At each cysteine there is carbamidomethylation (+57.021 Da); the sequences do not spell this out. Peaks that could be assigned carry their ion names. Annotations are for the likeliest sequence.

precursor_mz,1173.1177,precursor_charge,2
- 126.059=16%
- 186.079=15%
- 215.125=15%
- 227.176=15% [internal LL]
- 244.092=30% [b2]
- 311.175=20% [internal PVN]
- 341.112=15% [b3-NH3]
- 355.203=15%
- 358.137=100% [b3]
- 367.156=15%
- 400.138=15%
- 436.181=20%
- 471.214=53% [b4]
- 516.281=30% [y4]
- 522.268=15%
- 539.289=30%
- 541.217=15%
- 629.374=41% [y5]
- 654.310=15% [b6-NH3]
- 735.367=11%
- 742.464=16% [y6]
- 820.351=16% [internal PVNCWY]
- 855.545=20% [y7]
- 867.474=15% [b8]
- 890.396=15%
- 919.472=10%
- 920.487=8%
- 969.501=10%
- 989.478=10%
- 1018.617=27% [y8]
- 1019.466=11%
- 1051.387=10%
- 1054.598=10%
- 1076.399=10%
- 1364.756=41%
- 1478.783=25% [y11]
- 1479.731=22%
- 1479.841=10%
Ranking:
1. DQNLLSPVNCWYLLLNQVR (99%)
Mods: only the fixed ones; Molecular formula: C105H165N29O30S; Precursor error: +9.0 ppm; Share of listed intensity explained: 56%; Backbone bonds with an ion: 9 of 18; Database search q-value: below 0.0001; From protein: SLIT-ROBO Rho GTPase-activating protein 1 (SRGAP1, Q7Z6B7); Location: 90-108; Taxon: Homo sapiens; Stretches of unproven order: D1-Q2, L5-V8, N9-W11, N16-R19

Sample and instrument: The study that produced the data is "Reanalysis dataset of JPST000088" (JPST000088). The specimen is from Homo sapiens. Peptides were produced with trypsin as the protease. Recorded on TripleTOF 5600.